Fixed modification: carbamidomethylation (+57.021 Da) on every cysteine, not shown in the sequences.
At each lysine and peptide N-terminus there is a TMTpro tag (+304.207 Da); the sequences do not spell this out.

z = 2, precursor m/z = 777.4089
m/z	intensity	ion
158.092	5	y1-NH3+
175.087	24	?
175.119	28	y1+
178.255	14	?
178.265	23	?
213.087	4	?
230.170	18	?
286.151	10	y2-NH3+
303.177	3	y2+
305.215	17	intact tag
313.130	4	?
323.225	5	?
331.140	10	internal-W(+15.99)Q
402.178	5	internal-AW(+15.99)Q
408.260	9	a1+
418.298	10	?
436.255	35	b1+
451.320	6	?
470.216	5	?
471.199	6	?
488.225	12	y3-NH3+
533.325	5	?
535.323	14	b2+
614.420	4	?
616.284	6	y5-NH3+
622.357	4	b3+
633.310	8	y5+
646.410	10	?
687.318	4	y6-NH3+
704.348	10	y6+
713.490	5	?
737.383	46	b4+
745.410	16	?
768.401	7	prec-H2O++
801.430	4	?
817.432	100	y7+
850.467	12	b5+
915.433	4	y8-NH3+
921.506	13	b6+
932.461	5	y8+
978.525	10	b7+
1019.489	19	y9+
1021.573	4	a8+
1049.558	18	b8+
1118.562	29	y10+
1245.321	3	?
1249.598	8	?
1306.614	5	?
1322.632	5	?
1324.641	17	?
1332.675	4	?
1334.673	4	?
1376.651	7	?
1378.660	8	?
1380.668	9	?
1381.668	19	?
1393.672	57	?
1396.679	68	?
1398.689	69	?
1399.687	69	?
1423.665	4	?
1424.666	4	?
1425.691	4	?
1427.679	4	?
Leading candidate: MVSDIAGAW(+15.99)QR
Estimated probability: 90%
Mass error: +2.6 ppm | Intensity explained: 46% | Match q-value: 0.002 | Protein: Alpha-actinin-2 (Actn2, Q9JI91) | Position in protein: 367-377 | Taxon: Mus musculus | Measured neutral mass: 1552.803 Da | Order taken from the database: none

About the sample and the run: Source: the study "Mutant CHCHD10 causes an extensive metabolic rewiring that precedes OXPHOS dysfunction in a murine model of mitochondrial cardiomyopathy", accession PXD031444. Biological source: Mus musculus. Sample details: material: heart. Cleaved with trypsin. Instrument: Orbitrap Fusion Lumos (fragmentation by HCD).